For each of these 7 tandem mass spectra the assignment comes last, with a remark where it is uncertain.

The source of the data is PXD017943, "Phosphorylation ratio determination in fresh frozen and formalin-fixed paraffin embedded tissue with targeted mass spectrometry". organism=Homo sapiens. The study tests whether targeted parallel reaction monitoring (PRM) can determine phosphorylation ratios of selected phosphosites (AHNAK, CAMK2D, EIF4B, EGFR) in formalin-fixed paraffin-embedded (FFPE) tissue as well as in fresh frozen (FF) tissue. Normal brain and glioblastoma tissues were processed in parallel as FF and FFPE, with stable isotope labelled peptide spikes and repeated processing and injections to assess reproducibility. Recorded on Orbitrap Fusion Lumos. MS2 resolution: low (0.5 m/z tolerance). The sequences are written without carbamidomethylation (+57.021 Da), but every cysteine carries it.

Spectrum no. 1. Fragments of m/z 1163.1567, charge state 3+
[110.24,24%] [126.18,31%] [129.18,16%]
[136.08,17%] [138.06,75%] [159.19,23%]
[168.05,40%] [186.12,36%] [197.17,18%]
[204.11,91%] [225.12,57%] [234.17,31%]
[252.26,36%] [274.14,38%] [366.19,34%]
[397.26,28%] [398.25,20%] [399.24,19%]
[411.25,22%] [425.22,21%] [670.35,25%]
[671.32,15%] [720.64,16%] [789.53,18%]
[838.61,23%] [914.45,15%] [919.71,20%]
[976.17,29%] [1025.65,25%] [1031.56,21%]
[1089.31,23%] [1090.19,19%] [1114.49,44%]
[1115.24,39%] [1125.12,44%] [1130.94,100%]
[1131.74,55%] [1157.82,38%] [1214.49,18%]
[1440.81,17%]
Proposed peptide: no peptide assigned

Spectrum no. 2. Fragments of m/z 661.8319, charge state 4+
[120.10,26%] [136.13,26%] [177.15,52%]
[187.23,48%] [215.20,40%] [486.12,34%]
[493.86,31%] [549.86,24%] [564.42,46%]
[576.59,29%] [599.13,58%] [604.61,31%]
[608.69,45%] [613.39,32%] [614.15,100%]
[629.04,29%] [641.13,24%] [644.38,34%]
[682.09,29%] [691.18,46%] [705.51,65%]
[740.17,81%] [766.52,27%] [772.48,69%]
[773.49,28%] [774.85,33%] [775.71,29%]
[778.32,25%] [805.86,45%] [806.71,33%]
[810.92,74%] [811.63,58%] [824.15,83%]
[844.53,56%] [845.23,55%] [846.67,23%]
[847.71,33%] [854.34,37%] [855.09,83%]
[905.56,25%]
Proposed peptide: LTIQEHLYPAPSS(+79.97)PEKEQLLDR
Chance of being right: 90%
Also possible: LTIQEHLYPAPS(+79.97)SPEKEQLLDR (10%)
Peaks accounted for (best match): 136.13 Y immonium, 187.23 a2, 215.20 b2, 493.86 y12 3+, 549.86 y14 3+, 564.42 y9 2+, 644.38 y5, 691.18 y11 2+ or y12-H3PO4 2+, 740.17 y12 2+, 766.52 y13-H2O 2+, 778.32 y20-H3PO4 3+, 810.92 y20 3+, 844.53 y21 3+, 905.56 y15 2+

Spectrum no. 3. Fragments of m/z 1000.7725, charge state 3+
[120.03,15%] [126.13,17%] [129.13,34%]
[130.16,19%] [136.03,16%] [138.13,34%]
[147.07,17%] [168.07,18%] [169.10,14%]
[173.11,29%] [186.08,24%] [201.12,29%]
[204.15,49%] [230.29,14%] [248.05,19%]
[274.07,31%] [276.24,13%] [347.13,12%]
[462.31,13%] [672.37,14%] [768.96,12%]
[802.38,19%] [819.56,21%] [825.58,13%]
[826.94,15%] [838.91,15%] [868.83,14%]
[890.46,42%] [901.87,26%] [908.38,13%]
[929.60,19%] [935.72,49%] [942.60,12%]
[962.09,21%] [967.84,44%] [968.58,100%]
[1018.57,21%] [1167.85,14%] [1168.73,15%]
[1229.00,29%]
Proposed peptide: no reliable match

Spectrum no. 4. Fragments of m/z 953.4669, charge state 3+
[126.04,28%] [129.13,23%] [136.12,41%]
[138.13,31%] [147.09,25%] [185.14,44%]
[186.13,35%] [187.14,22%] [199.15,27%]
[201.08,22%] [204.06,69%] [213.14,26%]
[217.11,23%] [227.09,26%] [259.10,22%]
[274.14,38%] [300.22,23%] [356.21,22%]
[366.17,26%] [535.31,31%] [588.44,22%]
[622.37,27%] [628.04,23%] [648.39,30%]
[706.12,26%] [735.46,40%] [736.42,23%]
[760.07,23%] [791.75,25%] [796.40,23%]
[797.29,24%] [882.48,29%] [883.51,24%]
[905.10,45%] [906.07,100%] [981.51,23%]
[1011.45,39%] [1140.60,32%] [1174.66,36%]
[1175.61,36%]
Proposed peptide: no confident match

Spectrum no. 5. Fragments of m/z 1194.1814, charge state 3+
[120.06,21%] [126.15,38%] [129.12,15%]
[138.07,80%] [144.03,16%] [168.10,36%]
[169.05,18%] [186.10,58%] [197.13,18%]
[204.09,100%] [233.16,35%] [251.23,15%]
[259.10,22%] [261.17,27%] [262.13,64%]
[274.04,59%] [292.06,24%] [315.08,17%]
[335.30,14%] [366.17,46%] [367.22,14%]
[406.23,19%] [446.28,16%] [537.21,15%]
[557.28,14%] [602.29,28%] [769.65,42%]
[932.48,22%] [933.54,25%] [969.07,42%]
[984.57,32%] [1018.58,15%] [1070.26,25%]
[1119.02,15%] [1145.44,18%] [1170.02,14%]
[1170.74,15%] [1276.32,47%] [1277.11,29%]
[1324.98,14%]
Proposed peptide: unassigned

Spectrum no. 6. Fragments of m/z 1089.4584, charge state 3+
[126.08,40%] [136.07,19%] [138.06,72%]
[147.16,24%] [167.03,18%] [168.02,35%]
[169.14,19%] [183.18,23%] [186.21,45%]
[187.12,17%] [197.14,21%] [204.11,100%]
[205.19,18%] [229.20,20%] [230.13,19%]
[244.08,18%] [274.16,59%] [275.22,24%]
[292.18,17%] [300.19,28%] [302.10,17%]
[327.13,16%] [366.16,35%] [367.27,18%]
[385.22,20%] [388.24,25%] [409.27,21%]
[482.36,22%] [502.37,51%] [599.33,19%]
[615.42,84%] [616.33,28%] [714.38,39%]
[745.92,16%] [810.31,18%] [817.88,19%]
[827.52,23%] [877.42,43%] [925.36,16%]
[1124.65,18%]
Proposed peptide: not identified

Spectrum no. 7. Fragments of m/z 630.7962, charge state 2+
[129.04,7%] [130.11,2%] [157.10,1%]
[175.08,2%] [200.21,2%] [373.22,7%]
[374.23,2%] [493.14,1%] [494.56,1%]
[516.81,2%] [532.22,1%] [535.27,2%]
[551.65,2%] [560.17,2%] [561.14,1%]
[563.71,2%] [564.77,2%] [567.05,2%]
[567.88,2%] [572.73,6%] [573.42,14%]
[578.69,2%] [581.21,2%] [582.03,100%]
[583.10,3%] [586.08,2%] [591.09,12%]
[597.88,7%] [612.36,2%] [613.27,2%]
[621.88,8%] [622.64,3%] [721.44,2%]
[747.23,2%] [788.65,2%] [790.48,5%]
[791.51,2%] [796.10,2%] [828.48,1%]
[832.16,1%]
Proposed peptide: RQLHGES(+79.97)PTR
Chance of being right: 98%
Peaks accounted for: 129.04 a1, 175.08 y1, 373.22 y3, 374.23 y3 M+1, 535.27 b4, 582.03 prec-H3PO4 2+, 621.88 prec-H2O 2+, 790.48 b7-H3PO4, 791.51 b7-H3PO4 M+1